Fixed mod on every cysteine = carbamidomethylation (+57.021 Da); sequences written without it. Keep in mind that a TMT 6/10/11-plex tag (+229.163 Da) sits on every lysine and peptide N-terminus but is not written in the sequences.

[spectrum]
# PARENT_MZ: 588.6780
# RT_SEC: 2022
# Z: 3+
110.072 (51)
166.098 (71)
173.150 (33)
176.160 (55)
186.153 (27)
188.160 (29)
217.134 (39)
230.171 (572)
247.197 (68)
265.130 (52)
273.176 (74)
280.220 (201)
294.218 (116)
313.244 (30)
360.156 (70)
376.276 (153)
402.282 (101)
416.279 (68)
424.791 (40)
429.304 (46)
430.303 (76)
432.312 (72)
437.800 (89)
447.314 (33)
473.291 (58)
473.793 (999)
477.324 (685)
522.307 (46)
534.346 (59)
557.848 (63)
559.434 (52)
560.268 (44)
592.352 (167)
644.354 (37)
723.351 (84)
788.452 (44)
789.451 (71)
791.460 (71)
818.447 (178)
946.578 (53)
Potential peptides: {"KPFDPEN[Deamidated]TK": "almost certain, 99%"}
Modified residues: deamidation on N7
Calculated mass: 1763.0074 Da
Precursor mass error: +2.7 ppm
Explained intensity: 65%
Bond coverage: 6 of 8
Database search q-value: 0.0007
Order not fixed by the main ion series: P2-F3, P5-E6
Explained peaks: y1 +K = 376.276; y2 +T = 477.324; y3 +N[Deamidated] = 592.352; y5 +PE = 818.447; b1++ +K = 294.218; b3++ +PF = 416.279; b4 +D = 946.578; b4++ = 473.793; b7++ +PEN[Deamidated] = 644.354; a1 = 559.434; internal-PFD = 360.156; intact tag = 230.171

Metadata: Species: Mus musculus. Recorded for this sample: strain: C57BL/6 background; material: tibialis anterior muscle; health: mixed: healthy and Duchenne muscular dystrophy models; time: 16 weeks of age; multiplexed genotypes: wild type, mdx, mdx52 (3 mice each); fraction: IEF fraction 55. The digesting enzyme was trypsin. Acquisition: HCD on Q Exactive.